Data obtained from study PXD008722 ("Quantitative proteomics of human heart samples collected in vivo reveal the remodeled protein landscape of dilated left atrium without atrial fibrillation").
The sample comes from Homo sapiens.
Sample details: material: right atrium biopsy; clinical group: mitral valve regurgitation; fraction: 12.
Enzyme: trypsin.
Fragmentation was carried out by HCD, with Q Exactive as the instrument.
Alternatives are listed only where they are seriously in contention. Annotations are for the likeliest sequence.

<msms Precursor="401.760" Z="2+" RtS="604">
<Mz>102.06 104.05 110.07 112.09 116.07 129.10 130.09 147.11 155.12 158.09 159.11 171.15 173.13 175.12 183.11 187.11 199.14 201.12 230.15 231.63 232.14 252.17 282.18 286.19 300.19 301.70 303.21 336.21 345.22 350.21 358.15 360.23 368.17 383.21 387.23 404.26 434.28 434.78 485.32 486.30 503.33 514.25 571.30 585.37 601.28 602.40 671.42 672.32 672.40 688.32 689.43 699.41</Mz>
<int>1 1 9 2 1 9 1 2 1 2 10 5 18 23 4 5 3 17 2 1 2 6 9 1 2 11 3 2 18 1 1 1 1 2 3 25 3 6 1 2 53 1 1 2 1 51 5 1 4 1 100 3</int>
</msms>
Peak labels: 175.12 = y(1) +R, 303.21 = y(2) +K, 404.26 = y(3) +T, 503.33 = y(4) +V, 252.17 = y(4)++, 602.40 = y(5) +V, 301.70 = y(5)++, 689.43 = y(6) +S, 345.22 = y(6)++, 201.12 = b(2) +IS, 300.19 = b(3) +V, 158.09 = y(1)-NH3, 286.19 = y(2)-NH3, 387.23 = y(3)-NH3, 485.32 = y(4)-H2O, 486.30 = y(4)-NH3, 585.37 = y(5)-NH3, 671.42 = y(6)-H2O, 672.40 = y(6)-NH3, 336.21 = y(6)-H2O++, 183.11 = b(2)-H2O, 282.18 = b(3)-H2O, 173.13 = a(2), 159.11 = internal SV-CO, 171.15 = internal VV-CO, 187.11 = internal SV, 199.14 = internal VV, 230.15 = internal TK, 112.09 = imm(R-NH3)
Leading candidate: ISVVTKR
Match confidence: confident, 99%
Modified residues: none
Formula: C35H67N11O10
Calculated mass: 801.5072 Da
Share of listed intensity explained: 88%
Protein: Active breakpoint cluster region-related protein (ABR, Q12979)
Protein positions: 649-655
Precursor neutral mass: 801.505 Da